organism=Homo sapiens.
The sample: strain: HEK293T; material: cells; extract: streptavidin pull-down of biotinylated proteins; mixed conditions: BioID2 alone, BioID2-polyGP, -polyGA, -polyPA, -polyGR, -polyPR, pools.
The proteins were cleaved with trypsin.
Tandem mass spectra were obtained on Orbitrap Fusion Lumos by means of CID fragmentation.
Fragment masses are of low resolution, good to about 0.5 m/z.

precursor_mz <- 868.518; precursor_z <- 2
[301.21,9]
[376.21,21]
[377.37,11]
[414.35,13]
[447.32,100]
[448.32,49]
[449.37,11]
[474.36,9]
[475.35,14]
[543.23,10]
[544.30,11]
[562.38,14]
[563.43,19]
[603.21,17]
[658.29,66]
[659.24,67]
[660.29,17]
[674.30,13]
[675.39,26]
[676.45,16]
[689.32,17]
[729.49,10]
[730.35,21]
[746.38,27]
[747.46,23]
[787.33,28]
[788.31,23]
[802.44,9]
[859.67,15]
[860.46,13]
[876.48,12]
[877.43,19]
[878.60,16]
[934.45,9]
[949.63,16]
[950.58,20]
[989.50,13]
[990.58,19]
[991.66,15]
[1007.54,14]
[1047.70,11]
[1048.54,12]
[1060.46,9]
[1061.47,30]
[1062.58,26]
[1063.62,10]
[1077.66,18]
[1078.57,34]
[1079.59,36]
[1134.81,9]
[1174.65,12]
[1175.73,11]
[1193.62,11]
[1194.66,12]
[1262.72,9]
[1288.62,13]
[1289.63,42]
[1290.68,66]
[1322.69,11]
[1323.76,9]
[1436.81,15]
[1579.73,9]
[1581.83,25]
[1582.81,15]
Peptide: (+229.16)-DEEAIFITLVK(+229.16)
Conf.: high
Chemical formula: C75[13C]8H136N14[15N]2O23 | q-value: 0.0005 | Source protein: Zinc finger protein 638 (ZNF638, Q14966) | Position in protein: 985-995 | Species: Homo sapiens | Residues whose order the peaks leave open: D1-E2, T8-L9
Peaks accounted for: {"y1": 376.21, "y2": 475.35, "y4": 689.32, "y5": 802.44, "y6": 949.63, "y9": 1262.72, "b2": 474.36, "b3": 603.21, "b4": 674.30, "b5": 787.33, "b6": 934.45, "precursor-18^2+": 859.67}